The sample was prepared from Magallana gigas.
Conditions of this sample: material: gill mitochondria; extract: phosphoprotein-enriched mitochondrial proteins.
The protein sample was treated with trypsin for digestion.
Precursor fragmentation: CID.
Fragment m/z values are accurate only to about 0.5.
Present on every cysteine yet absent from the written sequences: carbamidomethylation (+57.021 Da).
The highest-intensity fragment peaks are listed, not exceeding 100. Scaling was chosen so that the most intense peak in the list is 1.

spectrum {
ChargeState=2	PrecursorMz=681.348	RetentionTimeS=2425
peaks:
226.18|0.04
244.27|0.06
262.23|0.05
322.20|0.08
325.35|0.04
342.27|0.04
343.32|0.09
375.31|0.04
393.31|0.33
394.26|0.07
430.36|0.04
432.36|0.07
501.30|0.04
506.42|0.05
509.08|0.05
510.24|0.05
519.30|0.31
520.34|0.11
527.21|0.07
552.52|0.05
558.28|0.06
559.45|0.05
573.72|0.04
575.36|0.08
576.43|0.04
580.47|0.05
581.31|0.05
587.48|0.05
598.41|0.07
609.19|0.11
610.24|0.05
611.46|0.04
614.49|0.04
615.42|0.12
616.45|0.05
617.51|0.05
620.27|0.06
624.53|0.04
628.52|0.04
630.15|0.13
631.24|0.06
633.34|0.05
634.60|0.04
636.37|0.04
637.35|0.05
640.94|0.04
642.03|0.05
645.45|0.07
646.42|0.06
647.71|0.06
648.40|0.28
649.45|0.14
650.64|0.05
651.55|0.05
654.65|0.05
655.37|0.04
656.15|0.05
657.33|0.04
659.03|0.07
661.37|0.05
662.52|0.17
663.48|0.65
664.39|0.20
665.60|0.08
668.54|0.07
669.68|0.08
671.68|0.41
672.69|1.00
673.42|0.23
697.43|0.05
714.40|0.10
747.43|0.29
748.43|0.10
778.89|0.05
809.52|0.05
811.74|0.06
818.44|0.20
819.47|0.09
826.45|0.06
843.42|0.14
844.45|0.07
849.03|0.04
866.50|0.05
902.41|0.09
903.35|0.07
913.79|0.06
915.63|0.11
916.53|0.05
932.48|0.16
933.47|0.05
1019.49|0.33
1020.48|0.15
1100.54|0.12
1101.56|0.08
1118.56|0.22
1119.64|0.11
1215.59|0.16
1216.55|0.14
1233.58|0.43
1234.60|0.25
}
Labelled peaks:
262.23: y2 +DK
375.31: y3 +L
432.36: y4 +G
519.30: y5 +S
648.40: y6 +E
747.43: y7 +V
818.44: y8 +A
932.48: y9 +N
1019.49: y10 +S
1118.56: y11 +V
1233.58: y12 +D
343.32: b3 +KDV
430.36: b4 +S
615.42: b6 +NA
714.40: b7 +V
843.42: b8 +E
1100.54: b11 +SGL
1215.59: b12 +D
226.18: b2-H2O
527.21: b5-NH3
697.43: b7-NH3
826.45: b8-NH3
672.69: p-H2O++
520.34: y5 iso1
616.45: b6 iso1
649.45: y6 iso1
748.43: y7 iso1
819.47: y8 iso1
844.45: b8 iso1
933.47: y9 iso1
1020.48: y10 iso1
1119.64: y11 iso1
1234.60: y12 iso1
Putative peptide: KDVSNAVESGLDK, 0.99
PTMs: none | Monoisotopic mass: 1360.6834 Da | Explained intensity: 50% | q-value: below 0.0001 | Residues whose order the peaks leave open: none